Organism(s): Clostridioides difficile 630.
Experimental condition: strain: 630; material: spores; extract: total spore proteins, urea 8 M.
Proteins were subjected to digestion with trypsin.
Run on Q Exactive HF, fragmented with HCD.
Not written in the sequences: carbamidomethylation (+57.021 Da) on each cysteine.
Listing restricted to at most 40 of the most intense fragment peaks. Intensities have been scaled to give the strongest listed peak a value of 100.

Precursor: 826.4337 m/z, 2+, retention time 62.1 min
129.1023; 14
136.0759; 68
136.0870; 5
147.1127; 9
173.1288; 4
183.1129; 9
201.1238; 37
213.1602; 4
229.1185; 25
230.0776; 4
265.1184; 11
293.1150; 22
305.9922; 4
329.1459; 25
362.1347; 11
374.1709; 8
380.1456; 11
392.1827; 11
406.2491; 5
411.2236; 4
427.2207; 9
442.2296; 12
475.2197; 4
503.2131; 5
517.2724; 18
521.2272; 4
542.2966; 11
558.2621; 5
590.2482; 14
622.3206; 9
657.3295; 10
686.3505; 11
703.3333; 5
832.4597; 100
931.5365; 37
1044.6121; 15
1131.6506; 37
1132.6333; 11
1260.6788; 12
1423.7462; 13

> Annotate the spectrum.
129.10 [y1-H2O] | 136.08 [imm Y] | 147.11 [y1] | 201.12 [a2] | 213.16 [internal IV] | 229.12 [b2] | 265.12 [internal YE-CO] | 293.12 [internal YE] | 362.13 [internal YES-H2O] | 374.17 [b3-H2O] | 380.15 [internal YES] | 392.18 [b3] | 406.25 [y3] | 427.22 [internal PISE] | 503.21 [b4-H2O] | 517.27 [y4-H2O] | 521.23 [b4] | 558.26 [internal PISEM] | 590.25 [b5-H2O] | 622.32 [y5] | 686.35 [internal PISEMK] | 703.33 [b6-H2O] | 832.46 [y7] | 931.54 [y8] | 1044.61 [y9] | 1131.65 [y10] | 1260.68 [y11] | 1423.75 [y12]

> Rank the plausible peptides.
EVYESIVPISEMKK - very high, 99%

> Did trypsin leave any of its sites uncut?
No cut occurred after K13, so the count is 1.